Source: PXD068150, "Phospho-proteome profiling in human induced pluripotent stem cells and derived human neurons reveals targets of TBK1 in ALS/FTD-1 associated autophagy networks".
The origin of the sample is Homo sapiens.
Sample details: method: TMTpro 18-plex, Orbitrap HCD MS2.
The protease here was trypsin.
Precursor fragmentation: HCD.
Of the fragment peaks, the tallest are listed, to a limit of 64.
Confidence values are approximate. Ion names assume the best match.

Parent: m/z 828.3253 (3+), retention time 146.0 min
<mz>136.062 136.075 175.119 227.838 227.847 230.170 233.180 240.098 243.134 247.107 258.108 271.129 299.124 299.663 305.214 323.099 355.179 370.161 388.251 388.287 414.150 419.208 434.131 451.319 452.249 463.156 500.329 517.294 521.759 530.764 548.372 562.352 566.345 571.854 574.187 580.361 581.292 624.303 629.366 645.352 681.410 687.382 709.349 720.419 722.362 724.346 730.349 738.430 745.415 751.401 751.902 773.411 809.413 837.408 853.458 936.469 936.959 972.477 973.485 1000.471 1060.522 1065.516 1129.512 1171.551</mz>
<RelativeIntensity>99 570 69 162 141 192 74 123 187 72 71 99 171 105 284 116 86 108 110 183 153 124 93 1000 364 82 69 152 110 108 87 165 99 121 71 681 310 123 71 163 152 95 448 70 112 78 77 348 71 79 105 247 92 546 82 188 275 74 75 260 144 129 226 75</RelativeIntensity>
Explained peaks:
y1	451.319
y2	580.361
y3	681.410
y4	738.430
y5	853.458
b1	452.249
b2	581.292
b3	709.349
b4	837.408
b5	1000.471
b6	1129.512
y2-H2O	562.352
y4-H2O	720.419
b2-CH4SO	517.294
b3-CH4SO	645.352
b4-CH4SO	773.411
b5-CH4SO	936.469
b6-CH4SO	1065.516
a4	809.413
a5	972.477
EQ-H2O internal	240.098
EQ internal	258.108
imm(Y)	136.075
cleaved tag	305.214
a5 iso1	973.485
Leading candidate: [TMTpro]-M[Oxidation]EQQYES[Phospho]S[Phospho]S[Phospho]DGTEK[TMTpro]
Probability correct: 0.99
Not ruled out: none
Mods: a TMTpro tag on the N-terminus, oxidation on M1, phosphorylation on S7, phosphorylation on S8, phosphorylation on S9 and a TMTpro tag on K14; Share of listed intensity explained: 61%; Protein match: Transcriptional regulator ATRX (ATRX, P46100); Location: 1005-1018; Taxon: Homo sapiens; Measured neutral mass: 2481.954 Da